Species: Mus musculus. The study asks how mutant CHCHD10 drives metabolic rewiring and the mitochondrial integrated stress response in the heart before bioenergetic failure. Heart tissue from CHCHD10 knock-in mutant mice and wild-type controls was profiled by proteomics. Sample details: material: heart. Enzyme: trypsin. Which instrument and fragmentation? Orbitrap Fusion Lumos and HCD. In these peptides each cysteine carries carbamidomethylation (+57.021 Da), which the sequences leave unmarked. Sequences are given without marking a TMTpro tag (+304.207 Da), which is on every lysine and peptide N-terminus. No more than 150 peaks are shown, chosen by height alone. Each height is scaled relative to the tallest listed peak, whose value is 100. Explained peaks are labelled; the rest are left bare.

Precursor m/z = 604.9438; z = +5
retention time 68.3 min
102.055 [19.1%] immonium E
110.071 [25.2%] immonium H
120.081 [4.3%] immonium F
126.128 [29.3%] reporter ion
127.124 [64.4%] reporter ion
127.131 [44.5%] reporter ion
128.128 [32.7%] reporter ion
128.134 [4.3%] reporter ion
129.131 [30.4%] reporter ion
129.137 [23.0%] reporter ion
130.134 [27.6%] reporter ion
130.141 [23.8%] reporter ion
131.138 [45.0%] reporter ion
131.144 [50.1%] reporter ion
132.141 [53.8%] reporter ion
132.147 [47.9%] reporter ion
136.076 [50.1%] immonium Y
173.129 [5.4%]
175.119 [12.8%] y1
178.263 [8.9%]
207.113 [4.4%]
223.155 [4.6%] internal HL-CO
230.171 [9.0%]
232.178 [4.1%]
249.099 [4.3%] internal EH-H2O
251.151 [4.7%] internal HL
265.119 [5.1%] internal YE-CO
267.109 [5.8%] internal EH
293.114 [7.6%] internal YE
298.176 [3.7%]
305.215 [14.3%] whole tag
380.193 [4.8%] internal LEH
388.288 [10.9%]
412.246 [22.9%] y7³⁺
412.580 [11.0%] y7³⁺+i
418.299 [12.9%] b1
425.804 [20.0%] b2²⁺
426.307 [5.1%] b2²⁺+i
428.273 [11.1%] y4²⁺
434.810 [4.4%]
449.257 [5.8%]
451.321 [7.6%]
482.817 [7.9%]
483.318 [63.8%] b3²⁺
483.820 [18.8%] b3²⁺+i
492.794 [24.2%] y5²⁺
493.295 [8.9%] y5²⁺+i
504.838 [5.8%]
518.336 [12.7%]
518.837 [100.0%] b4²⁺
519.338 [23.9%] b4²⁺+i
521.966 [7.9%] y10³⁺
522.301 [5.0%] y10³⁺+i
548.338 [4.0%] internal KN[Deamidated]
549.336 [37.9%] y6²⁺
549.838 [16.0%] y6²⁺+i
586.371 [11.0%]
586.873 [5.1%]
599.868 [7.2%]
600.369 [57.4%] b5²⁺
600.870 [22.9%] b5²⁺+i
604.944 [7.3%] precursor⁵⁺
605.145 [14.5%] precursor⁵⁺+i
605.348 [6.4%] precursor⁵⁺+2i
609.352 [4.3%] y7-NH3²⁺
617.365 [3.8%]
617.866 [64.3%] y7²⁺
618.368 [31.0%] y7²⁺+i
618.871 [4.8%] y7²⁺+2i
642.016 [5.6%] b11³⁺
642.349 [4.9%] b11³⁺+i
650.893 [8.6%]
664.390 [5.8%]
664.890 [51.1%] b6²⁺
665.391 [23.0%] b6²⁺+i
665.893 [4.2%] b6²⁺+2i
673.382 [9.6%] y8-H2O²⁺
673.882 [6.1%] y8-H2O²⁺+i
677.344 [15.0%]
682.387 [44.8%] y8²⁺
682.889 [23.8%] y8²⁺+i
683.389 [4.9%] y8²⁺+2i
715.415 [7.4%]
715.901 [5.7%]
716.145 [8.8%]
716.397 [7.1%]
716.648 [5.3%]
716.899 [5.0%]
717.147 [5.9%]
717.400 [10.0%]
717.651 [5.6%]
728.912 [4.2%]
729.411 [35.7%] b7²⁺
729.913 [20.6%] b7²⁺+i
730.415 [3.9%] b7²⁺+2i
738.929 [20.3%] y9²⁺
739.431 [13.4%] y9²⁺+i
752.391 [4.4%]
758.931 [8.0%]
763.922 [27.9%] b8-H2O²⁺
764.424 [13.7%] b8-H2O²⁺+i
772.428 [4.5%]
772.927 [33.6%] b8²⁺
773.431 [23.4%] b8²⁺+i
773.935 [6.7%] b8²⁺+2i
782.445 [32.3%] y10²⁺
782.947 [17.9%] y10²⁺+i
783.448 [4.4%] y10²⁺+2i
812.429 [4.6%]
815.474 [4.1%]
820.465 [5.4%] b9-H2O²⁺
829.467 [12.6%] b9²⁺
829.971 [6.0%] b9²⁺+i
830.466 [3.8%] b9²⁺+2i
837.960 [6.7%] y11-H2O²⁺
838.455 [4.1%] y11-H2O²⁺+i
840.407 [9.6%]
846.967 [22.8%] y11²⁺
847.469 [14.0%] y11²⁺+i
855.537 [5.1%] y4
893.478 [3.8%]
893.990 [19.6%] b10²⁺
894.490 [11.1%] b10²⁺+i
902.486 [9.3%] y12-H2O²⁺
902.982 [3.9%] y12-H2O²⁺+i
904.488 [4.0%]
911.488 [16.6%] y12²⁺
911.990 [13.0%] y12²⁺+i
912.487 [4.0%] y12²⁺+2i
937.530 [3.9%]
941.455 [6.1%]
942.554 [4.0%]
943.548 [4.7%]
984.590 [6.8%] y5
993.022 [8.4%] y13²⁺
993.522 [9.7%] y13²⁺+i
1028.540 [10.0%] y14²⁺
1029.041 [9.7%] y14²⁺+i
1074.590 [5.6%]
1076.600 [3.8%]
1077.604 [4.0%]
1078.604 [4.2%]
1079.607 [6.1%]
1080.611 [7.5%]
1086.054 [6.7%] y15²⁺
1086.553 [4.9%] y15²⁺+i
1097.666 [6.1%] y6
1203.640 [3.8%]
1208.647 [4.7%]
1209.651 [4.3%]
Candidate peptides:
1) LKN[Deamidated]AYEESLEHLETFKR 0.99
Modifications: deamidation on N3; Mass error: +0.9 ppm; Backbone bonds with an ion: 14 of 16; Stretches of unproven order: T14-K16